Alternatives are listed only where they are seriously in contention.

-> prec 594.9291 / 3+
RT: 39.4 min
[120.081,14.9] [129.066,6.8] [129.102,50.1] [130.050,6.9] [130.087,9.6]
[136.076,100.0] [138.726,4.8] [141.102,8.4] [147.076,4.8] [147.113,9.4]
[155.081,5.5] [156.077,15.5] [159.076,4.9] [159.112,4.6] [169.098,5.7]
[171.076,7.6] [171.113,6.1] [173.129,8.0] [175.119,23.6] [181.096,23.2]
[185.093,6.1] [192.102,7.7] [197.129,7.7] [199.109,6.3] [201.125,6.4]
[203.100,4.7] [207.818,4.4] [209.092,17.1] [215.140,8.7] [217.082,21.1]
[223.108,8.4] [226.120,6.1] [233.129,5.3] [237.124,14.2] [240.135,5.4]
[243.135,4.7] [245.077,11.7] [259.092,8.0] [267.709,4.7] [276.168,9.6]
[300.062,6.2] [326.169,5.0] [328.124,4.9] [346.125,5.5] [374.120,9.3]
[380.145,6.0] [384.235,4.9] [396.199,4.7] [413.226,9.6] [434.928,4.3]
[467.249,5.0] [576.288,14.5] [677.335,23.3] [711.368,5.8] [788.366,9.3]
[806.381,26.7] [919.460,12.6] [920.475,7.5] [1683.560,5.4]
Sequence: EPYTDEEIETYHTR (prob. 0.99)
Molecular formula: C77H111N19O30; Calculated mass: 1781.7744 Da; Precursor error: -5.0 ppm; Bond coverage: 7 of 13; Observed mass: 1781.765 Da; Order taken from the database: E1-E7
Peak identities:
[120.081,14.9] [?] [129.066,6.8] [?] [129.102,50.1] [?] [130.050,6.9] [?] [130.087,9.6] [?]
[136.076,100.0] [Y immonium] [138.726,4.8] [?] [141.102,8.4] [?] [147.076,4.8] [?] [147.113,9.4] [?]
[155.081,5.5] [?] [156.077,15.5] [?] [159.076,4.9] [?] [159.112,4.6] [?] [169.098,5.7] [?]
[171.076,7.6] [?] [171.113,6.1] [?] [173.129,8.0] [?] [175.119,23.6] [y1] [181.096,23.2] [?]
[185.093,6.1] [?] [192.102,7.7] [?] [197.129,7.7] [?] [199.109,6.3] [a2] [201.125,6.4] [?]
[203.100,4.7] [?] [207.818,4.4] [?] [209.092,17.1] [b2-18] [215.140,8.7] [?] [217.082,21.1] [?]
[223.108,8.4] [?] [226.120,6.1] [?] [233.129,5.3] [?] [237.124,14.2] [?] [240.135,5.4] [?]
[243.135,4.7] [?] [245.077,11.7] [?] [259.092,8.0] [?] [267.709,4.7] [?] [276.168,9.6] [y2]
[300.062,6.2] [?] [326.169,5.0] [?] [328.124,4.9] [?] [346.125,5.5] [internal TDE] [374.120,9.3] [internal DEE]
[380.145,6.0] [internal YTD] [384.235,4.9] [?] [396.199,4.7] [y3-17] [413.226,9.6] [y3] [434.928,4.3] [?]
[467.249,5.0] [?] [576.288,14.5] [y4] [677.335,23.3] [y5] [711.368,5.8] [?] [788.366,9.3] [y6-18]
[806.381,26.7] [y6] [919.460,12.6] [y7] [920.475,7.5] [?] [1683.560,5.4] [?]

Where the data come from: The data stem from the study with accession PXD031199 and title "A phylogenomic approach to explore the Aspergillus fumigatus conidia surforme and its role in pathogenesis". Sample details: material: conidial surface peptides (trypsin shaving); medium: potato dextrose agar. The peptides result from digestion with trypsin. Instrument: Q Exactive HF.